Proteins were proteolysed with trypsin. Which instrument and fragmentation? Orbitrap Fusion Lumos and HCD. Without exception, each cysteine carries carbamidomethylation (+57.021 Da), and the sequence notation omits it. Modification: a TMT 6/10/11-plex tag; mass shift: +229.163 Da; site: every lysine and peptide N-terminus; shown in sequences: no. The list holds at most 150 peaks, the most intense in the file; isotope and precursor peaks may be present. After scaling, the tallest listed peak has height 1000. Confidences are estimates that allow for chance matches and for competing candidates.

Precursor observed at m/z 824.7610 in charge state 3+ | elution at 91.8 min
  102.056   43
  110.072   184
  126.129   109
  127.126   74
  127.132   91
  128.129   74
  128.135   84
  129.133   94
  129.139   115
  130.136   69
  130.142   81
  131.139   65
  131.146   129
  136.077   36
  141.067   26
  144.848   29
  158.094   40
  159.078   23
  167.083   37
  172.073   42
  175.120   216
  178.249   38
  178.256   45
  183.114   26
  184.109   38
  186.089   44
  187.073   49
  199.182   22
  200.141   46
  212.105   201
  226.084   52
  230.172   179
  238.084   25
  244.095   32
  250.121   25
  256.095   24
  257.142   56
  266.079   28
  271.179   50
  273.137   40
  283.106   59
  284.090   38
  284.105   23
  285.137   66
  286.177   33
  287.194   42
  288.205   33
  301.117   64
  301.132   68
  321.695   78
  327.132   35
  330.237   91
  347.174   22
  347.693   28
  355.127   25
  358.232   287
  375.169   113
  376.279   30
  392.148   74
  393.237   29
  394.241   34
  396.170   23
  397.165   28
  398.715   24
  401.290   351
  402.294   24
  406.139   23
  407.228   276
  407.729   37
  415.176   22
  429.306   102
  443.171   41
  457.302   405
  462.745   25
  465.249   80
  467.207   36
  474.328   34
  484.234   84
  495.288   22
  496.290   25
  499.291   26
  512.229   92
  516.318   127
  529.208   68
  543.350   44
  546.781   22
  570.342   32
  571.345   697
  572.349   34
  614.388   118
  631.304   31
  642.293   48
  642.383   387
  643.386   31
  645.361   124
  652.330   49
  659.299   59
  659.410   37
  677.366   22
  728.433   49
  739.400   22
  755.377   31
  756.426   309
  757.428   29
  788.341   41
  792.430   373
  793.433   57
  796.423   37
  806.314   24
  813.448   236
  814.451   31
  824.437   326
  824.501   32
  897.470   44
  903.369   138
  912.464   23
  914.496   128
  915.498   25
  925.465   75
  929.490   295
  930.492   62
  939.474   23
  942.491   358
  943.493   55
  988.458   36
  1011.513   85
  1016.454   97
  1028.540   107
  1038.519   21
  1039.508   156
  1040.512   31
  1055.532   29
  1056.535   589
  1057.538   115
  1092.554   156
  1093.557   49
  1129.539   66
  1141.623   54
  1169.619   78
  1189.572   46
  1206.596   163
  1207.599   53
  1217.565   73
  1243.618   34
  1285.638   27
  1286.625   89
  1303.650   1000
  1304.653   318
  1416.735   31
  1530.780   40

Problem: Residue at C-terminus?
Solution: R = arginine.

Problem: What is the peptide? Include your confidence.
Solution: GAVNANGENIPNYHFEDLIR (0.99)

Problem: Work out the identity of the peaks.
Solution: 1303.65 = y10, 571.35 = b4, 1056.54 = b9, 457.30 = b3, 642.38 = b5, 792.43 = y6, 942.49 = b8, 401.29 = y3, 1304.65 = y10+i, 756.43 = b6, 929.49 = y7, 358.23 = b2, 813.45 = b7, 175.12 = y1, 212.11 = internal-PN, 110.07 = immonium H, 230.17 = intact tag, 1206.60 = y9, 1039.51 = b9-17, 1092.55 = y8, 131.15 = tag reporter, 914.50 = a8, 516.32 = y4, 645.36 = y5, 614.39 = a5, 1057.54 = b9+i, 129.14 = tag reporter, 375.17 = internal-PNY, 126.13 = tag reporter, 1028.54 = a9, 429.31 = a3, 129.13 = tag reporter, 512.23 = internal-PNYH, 127.13 = tag reporter, 330.24 = a2, 1286.63 = y10-17, 128.14 = tag reporter, 130.14 = tag reporter, 465.25 = y7^2, 1169.62 = b10, 925.47 = b8-17, 392.15 = internal-FED, 128.13 = tag reporter, 127.13 = tag reporter, 130.14 = tag reporter, 301.13 = internal-YH, 529.21 = internal-HFED, 285.14 = internal-HF, 131.14 = tag reporter, 301.12 = internal-NGE, 930.49 = y7+i, 659.30 = internal-PNYHF, 283.11 = internal-NGE-18, 793.43 = y6+i, 257.14 = internal-HF-28, 943.49 = b8+i, 1141.62 = a10, 1207.60 = y9+i, 226.08 = internal-EN-18, 271.18 = y2-17, 187.07 = internal-GE, 652.33 = y10^2, 1093.56 = y8+i, 728.43 = a6, 1189.57 = y9-17, 186.09 = internal-NA, 543.35 = a4, 102.06 = immonium E, 172.07 = internal-NG, 287.19 = b1, 788.34 = internal-PNYHFE, 158.09 = y1-17, 273.14 = internal-YH-28, 1530.78 = y12, 184.11 = internal-PN-28, 796.42 = b7-17, 136.08 = immonium Y, 572.35 = b4+i, 288.21 = y2, 244.10 = internal-EN, 1040.51 = b9-17+i, 643.39 = b5+i, 814.45 = b7+i, 1416.74 = y11, 757.43 = b6+i, 1285.64 = y10-18, 499.29 = y4-17, 915.50 = a8+i, 402.29 = y3+i, 912.46 = y7-17, 159.08 = internal-GE-28, 546.78 = y8^2, 415.18 = internal-NYH, 739.40 = b6-17, 1038.52 = b9-18

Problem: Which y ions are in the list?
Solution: y1, y2, y3, y4, y5, y6, y7, y8, y9, y10, y11 and y12.

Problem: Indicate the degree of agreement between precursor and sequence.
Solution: The calculated m/z is 824.7538, so the error is +8.7 ppm.

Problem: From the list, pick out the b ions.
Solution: b1, b2, b3, b4, b5, b6, b7, b8, b9 and b10.

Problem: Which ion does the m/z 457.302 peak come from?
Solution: Ion b3 is the peak at m/z 457.302: the first 3 residues (GAV), charge 1+.